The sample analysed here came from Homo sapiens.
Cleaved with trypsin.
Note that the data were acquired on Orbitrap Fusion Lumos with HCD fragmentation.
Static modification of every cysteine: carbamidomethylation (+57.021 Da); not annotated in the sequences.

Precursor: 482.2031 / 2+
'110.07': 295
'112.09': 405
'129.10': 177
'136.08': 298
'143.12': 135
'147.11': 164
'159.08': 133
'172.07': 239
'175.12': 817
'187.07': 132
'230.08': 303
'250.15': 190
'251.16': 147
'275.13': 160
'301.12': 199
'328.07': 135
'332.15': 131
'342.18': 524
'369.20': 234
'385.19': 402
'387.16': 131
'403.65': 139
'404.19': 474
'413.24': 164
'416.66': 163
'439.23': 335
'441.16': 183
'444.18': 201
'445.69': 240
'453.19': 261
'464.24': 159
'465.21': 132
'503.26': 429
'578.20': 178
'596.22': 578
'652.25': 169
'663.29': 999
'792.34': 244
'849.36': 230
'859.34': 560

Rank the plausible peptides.
NGECVNDR
Estimated confidence: almost certain

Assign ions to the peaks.
imm(R-NH3) (112.09); b2 (172.07); y1 (175.12); b3 (301.12); y5^2 (332.15); y3-NH3 (387.16); y3 (404.19); y4 (503.26); y5 (663.29); y6 (792.34); y7 (849.36)